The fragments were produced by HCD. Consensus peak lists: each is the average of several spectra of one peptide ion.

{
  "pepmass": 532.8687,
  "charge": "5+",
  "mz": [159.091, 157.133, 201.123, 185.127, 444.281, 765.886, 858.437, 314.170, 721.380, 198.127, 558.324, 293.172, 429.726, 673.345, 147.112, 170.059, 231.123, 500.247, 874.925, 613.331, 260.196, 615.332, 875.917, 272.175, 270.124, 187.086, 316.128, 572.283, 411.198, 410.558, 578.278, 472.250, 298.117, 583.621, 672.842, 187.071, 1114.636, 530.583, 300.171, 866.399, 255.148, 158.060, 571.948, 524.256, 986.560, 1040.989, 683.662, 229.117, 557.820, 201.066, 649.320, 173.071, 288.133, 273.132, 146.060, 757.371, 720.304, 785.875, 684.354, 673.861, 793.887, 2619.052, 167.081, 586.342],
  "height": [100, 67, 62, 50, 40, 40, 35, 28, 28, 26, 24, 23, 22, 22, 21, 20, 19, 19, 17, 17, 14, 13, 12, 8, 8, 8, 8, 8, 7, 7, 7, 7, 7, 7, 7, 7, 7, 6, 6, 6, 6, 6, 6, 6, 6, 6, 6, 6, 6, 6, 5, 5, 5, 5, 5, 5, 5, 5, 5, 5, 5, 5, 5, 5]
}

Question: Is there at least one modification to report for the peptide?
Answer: Yes, as follows: oxidation on W9 and oxidation on W10.

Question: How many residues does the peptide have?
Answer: Residues: 21.

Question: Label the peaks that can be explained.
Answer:
- 147.112: y1
- 260.196: y2
- 444.281: y4
- 558.324: y5
- 721.380: y6
- 858.437: y7
- 429.726: y7^2
- 1114.636: y9
- 557.820: y9^2
- 615.332: y10^2
- 410.558: y10^3
- 672.842: y11^2
- 874.925: y13^2
- 583.621: y13^3
- 185.127: b2
- 314.170: b3
- 500.247: b4
- 613.331: b5
- 866.399: y13-NH3^2
- 157.133: a2
- 472.250: a4
- 187.071: internal AD
- 201.123: internal SL
- 229.117: internal DI
- 272.175: internal WL-CO
- 288.133: internal EW-CO
- 298.117: internal EW-H2O
- 300.171: internal WL
- 316.128: internal EW
- 159.091: immonium W

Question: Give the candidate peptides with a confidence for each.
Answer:
1. ALEWLADIW[Oxidation]W[Oxidation]DDKKHYNPSLK (confidence 0.99)

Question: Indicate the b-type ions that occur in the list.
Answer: b2, b3, b4 and b5.

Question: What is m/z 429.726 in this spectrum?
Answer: m/z 429.726 is assigned as y7^2, that is, the last 7 residues (HYNPSLK), charge 2+.